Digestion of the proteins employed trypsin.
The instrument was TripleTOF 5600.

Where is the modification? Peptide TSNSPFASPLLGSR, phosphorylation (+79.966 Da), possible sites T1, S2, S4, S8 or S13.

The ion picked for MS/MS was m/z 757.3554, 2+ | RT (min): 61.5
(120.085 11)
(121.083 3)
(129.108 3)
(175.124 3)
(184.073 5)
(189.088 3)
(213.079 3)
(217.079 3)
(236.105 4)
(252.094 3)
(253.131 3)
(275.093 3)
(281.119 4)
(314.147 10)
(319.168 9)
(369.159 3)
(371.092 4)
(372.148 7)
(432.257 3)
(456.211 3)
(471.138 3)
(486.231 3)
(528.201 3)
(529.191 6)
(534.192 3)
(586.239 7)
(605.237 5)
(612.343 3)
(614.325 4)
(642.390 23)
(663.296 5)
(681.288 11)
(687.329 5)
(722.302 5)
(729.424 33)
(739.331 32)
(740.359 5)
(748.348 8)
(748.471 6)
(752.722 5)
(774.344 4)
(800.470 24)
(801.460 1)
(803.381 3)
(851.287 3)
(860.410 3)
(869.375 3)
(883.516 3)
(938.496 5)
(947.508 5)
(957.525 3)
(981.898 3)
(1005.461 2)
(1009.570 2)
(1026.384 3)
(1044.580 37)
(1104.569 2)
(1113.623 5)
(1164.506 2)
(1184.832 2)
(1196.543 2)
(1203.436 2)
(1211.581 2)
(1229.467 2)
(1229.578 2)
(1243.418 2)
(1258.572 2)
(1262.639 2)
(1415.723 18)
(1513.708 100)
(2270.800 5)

On the basis of b2 at 189.088 and y11 at 1211.581, the site that fits is S4, not S2. Agreement with b2 at 189.088 and y11 at 1211.581 is found for S4 but not for T1. The fragment evidence, y7 at 729.424, y8 at 800.470 and y10 at 1044.580, agrees with S4 but not with S8. With the modification at S4, the peptide reads TSNS[Phospho]PFASPLLGSR.

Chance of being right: 0.99
Peaks accounted for: y3 319.168 | y4 432.257 | y6 642.390 | y7 729.424 | y8 800.470 | y10 1044.580 | y11 1211.581 | b2 189.088 | y11-H3PO4 1113.623 | y12-H3PO4 2+ 614.325 | b4-H3PO4 372.148 | b8-H3PO4 774.344 | p-H2O 2+ 748.348 | p 1513.708